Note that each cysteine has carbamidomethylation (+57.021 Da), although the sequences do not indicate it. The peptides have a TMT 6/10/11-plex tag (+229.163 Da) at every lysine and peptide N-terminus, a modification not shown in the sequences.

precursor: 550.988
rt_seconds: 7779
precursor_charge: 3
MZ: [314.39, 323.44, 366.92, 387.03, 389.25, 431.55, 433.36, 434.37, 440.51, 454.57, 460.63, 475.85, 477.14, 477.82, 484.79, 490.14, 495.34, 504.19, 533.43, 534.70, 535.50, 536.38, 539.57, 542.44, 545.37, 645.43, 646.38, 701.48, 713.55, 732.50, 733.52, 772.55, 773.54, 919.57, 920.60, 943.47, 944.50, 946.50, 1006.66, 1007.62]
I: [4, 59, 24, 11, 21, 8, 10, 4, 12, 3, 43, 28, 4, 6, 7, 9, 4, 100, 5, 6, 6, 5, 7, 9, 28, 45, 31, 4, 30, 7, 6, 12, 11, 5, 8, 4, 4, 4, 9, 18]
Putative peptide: SLSALAFSPDGK
Confidence: probable
Mods: only the fixed ones; Theoretical neutral mass: 1649.9394 Da; Intensity explained: 65%; Cleavages seen: 5 of 11; Source protein: WD repeat-containing protein 62 (WDR62, O43379); Organism: Homo sapiens; Order not fixed by the main ion series: S1-L5, P9-D10, G11-K12
Fragment assignments: 433.36: y2, 645.43: y4, 323.44: y4²⁺, 732.50: y5, 366.92: y5²⁺, 440.51: y6²⁺, 475.85: y7²⁺, 701.48: b5, 772.55: b6, 387.03: b6²⁺, 919.57: b7, 460.63: b7²⁺, 1006.66: b8, 504.19: b8²⁺, 545.37: p-H2O³⁺, 434.37: y2+i

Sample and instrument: The sample was obtained from Homo sapiens. The sample: run type: fraction series; strain: Jurkat; material: cells; health: T-cell acute lymphoblastic leukemia cell line; time: 4 hours; tmt channels: vehicle (DMSO) x3, ALV1 1 µM, ALV2 1 µM; fraction: 8. Proteolysis was carried out with trypsin. Spectra from Orbitrap Fusion Lumos, fragmentation method CID. The fragment scans are low resolution (about ±0.5 m/z).